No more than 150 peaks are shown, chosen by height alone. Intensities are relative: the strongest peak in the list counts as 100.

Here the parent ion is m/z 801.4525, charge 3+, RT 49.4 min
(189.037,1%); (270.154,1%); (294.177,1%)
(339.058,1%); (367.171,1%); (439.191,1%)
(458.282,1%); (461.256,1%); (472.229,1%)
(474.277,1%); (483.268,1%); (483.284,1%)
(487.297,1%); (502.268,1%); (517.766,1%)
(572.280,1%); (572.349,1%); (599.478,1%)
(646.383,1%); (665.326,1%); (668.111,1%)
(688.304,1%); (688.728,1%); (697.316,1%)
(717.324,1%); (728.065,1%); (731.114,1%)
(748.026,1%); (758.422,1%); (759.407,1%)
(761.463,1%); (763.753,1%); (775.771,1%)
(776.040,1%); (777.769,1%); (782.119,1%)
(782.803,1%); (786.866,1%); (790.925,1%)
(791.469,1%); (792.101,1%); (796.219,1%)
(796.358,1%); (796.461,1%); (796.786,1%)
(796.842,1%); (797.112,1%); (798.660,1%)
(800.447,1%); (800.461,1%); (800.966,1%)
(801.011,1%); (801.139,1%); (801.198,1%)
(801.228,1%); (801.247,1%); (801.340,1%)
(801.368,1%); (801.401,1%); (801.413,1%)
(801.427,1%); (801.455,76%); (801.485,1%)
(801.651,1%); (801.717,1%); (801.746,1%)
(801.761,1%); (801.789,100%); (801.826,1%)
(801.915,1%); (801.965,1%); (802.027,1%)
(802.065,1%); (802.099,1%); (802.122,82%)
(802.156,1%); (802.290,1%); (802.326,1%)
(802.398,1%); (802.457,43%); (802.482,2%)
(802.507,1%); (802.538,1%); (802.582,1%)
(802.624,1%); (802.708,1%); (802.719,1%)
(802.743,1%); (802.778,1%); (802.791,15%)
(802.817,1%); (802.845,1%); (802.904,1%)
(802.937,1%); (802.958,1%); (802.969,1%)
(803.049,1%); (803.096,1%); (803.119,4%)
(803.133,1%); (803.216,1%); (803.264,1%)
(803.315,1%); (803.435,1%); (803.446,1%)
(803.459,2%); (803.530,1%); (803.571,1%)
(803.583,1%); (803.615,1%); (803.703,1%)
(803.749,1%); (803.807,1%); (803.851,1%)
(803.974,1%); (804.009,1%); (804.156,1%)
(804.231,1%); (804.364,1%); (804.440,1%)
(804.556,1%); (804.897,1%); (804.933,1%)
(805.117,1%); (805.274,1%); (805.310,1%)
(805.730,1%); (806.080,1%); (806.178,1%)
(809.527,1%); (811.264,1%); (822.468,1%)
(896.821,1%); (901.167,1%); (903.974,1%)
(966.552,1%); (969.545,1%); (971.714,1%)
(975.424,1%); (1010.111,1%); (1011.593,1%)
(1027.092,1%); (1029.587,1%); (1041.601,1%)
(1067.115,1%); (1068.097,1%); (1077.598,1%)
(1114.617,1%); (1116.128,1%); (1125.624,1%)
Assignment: (ac)-ARNVLYPLYQLGGPQLRVFR, fairly confident, 90%
Molecular formula: C112H176N32O27
Calculated mass: 2401.3383 Da
Mass error: -1.1 ppm
Share of listed intensity explained: 22%
Precursor neutral mass: 2401.336 Da
Stretches of unproven order: A1-R2, N3-V4, L5-Y6, P7-L8, Y9-L11, P14-F19
Peaks accounted for: 458.282 y7 2+, 1029.587 y9, 822.468 y14 2+, 1067.115 y18 2+, 270.154 b2, 483.268 b4, 759.407 b6, 969.545 b8, 1114.617 b19 2+, 367.171 b3-NH3, 801.455 parent 3+

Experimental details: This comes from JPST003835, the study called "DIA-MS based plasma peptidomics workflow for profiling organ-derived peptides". organism=Mus musculus. The sample: material: liver; extract: endogenous peptide extract. Undigested sample; no protease applied. Instrument for these spectra: timsTOF HT.